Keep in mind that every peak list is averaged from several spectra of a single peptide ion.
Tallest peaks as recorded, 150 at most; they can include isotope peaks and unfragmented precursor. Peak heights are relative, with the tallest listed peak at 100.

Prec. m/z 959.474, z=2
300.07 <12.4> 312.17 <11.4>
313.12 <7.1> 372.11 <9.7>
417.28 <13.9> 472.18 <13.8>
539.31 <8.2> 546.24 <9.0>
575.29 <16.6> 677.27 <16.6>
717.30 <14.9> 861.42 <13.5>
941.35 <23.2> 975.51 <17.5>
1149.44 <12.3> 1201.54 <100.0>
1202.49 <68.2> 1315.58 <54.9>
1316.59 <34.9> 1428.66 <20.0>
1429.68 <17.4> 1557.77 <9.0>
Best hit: KTMEINPENAIMEELR 0.99
Mods: none
Bond coverage: 9 of 15
Order not shown by the fragments: K1-M3, P7-E8, A10-I11, E14-R16
Annotated peaks: [(417.28, "y3"), (472.18, "b4-18"), (546.24, "y4"), (575.29, "a5"), (677.27, "y5"), (717.30, "b6"), (861.42, "y7"), (975.51, "y8"), (1201.54, "y10"), (1202.49, "y10 M+1"), (1315.58, "y11"), (1316.59, "y11 M+1"), (1428.66, "y12"), (1429.68, "y12 M+1"), (1557.77, "y13")]

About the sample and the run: Origin (species): Zea mays. Fragmentation mode: HCD. MS2 resolution: low (0.5 m/z tolerance).